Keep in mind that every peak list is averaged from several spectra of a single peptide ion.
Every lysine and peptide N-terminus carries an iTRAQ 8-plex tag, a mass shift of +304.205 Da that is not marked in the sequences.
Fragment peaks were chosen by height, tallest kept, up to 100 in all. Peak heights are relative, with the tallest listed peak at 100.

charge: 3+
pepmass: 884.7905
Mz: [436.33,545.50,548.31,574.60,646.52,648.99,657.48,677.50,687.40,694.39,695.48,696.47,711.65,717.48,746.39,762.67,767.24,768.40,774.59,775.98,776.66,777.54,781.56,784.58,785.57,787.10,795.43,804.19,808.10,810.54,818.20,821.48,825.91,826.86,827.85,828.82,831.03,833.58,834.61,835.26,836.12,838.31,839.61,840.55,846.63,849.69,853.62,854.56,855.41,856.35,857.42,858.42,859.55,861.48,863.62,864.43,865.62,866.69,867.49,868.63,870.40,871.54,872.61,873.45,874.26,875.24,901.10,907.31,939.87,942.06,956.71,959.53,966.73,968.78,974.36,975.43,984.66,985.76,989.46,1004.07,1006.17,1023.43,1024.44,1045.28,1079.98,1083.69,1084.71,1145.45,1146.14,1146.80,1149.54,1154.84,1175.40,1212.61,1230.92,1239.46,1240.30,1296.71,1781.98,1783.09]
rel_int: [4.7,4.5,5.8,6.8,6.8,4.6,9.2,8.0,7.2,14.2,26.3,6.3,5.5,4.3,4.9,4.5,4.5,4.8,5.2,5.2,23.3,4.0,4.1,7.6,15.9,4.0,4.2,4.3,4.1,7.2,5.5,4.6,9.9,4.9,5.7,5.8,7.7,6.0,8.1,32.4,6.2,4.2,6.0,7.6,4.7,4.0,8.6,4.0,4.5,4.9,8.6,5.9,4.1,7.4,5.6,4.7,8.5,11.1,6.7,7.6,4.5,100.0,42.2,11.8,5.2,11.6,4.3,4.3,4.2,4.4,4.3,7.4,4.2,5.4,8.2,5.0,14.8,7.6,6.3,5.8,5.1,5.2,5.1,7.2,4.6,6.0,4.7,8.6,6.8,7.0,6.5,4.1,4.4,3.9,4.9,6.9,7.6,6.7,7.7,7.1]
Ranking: {"N[Deamidated]QFPGANDFGSEVIPGATSLGLR": "toss-up, 55%", "NQ[Deamidated]FPGANDFGSEVIPGATSLGLR": "long shot, 35%", "NQFPGAN[Deamidated]DFGSEVIPGATSLGLR": "long shot, 10%"}
Identified fragments under the best match: {"y5": 545.50, "b2": 548.31, "y6": 646.52, "b3-H2O or b10^2": 677.50, "b3": 695.48, "b3 M+1": 696.47, "y7": 717.48, "b12-H2O^2": 776.66, "b12^2": 785.57, "b13-H2O^2": 825.91, "b13^2": 835.26, "y9-H2O": 853.62, "y9": 871.54, "y9 M+1": 872.61, "y10": 984.66, "y10 M+1": 985.76, "y11": 1083.69, "y11 M+1": 1084.71, "b20-H2O^2": 1145.45, "b8": 1149.54, "b9": 1296.71, "b14": 1781.98, "b14 M+1": 1783.09}

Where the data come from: Organism of origin: Arabidopsis thaliana. Fragmentation method: CID. Fragment m/z values are accurate only to about 0.5.